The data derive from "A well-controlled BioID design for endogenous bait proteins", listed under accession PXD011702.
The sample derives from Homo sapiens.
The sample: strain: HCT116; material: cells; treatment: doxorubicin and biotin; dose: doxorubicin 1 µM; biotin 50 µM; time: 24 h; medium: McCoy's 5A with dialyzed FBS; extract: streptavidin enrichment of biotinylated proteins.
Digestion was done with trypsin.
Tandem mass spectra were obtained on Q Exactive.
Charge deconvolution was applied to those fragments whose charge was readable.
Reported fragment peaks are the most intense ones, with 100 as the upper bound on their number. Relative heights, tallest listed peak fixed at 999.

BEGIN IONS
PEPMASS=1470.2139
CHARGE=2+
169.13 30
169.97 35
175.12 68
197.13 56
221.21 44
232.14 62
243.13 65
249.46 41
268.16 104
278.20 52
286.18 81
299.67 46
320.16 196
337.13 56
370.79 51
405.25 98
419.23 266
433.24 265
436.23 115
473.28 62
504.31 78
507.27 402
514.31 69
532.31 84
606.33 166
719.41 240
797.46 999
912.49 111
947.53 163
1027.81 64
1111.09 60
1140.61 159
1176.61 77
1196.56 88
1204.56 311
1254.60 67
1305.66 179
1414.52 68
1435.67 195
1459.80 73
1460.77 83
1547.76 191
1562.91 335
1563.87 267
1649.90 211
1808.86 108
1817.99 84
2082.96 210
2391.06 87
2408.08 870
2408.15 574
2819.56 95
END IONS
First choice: ITAFVPNDGCLNFIEENDEVLVAGFGR [very high, 99%]
Chemical formula: C131H199N33O42S
Calculated mass: 2938.4171 Da
Mass error: -1.3 ppm
Cleavages seen: 14 of 26
Protein: Small ribosomal subunit protein uS12 (RPS23, P62266)
Organism: Homo sapiens
Precursor neutral mass: 2938.413 Da
What each peak is:
m/z 175.12: y1
m/z 197.13: b2-H2O
m/z 232.14: y2
m/z 268.16: b3-H2O
m/z 286.18: b3
m/z 320.16: int TAF
m/z 405.25: a4
m/z 419.23: int TAFV
m/z 433.24: b4
m/z 436.23: y4
m/z 504.31: a5
m/z 507.27: y5
m/z 514.31: b5-H2O
m/z 532.31: b5
m/z 606.33: y6
m/z 719.41: y7
m/z 947.53: y9
m/z 1176.61: y11
m/z 1204.56: y22²⁺
m/z 1305.66: y12
m/z 1547.76: y14
m/z 1808.86: y16
m/z 2391.06: y22-NH3
m/z 2408.15: y22